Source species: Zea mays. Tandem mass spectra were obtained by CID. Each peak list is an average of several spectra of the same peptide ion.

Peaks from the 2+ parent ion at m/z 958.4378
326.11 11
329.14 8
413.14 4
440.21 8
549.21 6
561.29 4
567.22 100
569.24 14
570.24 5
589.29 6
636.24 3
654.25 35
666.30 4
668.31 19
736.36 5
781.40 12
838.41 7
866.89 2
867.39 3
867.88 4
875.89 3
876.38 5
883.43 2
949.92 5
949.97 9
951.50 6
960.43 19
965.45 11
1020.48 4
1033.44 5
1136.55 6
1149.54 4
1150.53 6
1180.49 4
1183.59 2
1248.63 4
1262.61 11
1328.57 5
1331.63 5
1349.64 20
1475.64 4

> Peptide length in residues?
16 amino acid residues.

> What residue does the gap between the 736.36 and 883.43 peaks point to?
The gap comes to 147.07. The residue that fits is phenylalanine (F), residue mass 147.07.

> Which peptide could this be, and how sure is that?
AQELFFFHELSPGSC(cam)F (near certain, 99%)

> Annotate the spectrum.
567.22  y5
654.25  y6
1349.64  b11
326.11  y2
1262.61  b10
329.14  b3
589.29  b5
549.21  y5-H2O
1331.63  b11-H2O
736.36  b6
876.38  b15 2+ isotope
1033.44  y9
413.14  y3
867.88  b15-H2O 2+ 2nd isotope
1020.48  b8
1180.49  y10
561.29  a5
875.89  b15 2+
867.39  b15-H2O 2+ isotope
636.24  y6-H2O
883.43  b7
866.89  b15-H2O 2+